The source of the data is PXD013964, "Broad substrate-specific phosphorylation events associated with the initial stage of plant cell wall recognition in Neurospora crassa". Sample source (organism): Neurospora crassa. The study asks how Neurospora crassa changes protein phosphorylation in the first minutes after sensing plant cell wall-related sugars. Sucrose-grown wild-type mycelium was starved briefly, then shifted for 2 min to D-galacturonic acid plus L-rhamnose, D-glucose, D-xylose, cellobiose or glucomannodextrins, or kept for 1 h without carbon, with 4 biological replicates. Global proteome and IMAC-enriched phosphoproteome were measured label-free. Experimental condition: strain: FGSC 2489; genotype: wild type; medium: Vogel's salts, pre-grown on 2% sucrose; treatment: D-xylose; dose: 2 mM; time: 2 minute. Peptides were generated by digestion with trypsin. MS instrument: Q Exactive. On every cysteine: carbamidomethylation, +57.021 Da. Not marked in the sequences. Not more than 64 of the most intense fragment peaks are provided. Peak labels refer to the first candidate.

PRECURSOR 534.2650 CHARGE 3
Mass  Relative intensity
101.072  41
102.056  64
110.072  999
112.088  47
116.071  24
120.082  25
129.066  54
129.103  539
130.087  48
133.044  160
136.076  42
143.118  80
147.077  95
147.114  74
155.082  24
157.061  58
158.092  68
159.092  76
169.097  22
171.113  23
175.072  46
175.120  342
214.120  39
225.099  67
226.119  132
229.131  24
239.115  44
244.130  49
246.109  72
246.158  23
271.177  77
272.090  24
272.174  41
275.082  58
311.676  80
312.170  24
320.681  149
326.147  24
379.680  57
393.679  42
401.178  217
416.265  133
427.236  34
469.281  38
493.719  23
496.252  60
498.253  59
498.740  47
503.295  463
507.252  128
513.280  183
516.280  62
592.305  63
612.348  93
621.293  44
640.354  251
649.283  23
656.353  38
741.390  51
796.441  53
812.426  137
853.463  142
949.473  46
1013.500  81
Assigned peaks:
110.072: Imm-H
503.295: y_5
175.120: y_1
640.354: y_6
133.044: Imm-C(cam)
320.681: y_6++
853.463: y_9
416.265: y_4
507.252: y_10++
147.077: a_2
1013.500: y_10
143.118: internal-GL-CO
311.676: y_6-H2O++
158.092: y_1-NH3
225.099: internal-HS
592.305: y_12++
275.082: internal-CGG
157.061: b_2-H2O
796.441: y_8
244.130: internal-DK
498.740: y_10-NH3++
112.088: Imm-R-NH3
175.072: b_2
214.120: internal-GGV
656.353: y_13++
427.236: y_9++
229.131: y_2-NH3
272.090: b_3-H2O
312.170: y_6-NH3++
246.158: y_2
171.113: internal-GL
Shortlist:
- SSDKGLCGGVHSGLAR (0.99)
Elemental formula: C64H109N23O23S; Precursor error: -3.5 ppm; Matched intensity: 60%; Backbone bonds with an ion: 11 of 15; Protein match: ATP synthase subunit gamma (NCU09119, Q7S2M9); Position in protein: 101-116; Observed mass: 1599.773 Da